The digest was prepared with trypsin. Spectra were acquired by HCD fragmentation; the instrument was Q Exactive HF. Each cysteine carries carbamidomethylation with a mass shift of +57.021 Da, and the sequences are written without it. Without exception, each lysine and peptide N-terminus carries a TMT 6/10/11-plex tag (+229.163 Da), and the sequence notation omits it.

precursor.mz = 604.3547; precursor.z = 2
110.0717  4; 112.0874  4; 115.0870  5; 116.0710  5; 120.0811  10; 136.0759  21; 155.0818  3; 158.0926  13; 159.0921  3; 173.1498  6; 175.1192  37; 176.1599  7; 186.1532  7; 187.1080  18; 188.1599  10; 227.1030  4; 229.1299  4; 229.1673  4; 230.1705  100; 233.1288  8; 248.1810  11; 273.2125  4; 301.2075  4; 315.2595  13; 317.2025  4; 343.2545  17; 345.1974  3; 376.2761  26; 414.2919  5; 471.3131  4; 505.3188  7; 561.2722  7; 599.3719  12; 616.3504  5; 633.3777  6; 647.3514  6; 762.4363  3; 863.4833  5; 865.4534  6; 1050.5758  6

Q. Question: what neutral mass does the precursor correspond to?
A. First m/z − 1.00728, then × 2: 1206.695 Da.

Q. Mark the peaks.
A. 175.1192 [y1]; 865.4534 [y8]; 343.2545 [b1]; 414.2919 [b2]; 471.3131 [b3]; 599.3719 [b4]; 762.4363 [b5]; 863.4833 [b6]; 158.0926 [y1-NH3]; 229.1299 [y2-NH3]; 315.2595 [a1]; 112.0874 [imm R-NH3]; 136.0759 [imm Y]; 230.1705 [tag ion]

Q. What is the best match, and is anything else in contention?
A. LAGQYTVAR, probability 99%

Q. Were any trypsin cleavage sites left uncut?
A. No site was missed.

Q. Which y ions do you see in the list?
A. y1 and y8.

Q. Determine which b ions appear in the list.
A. b1, b2, b3, b4, b5 and b6.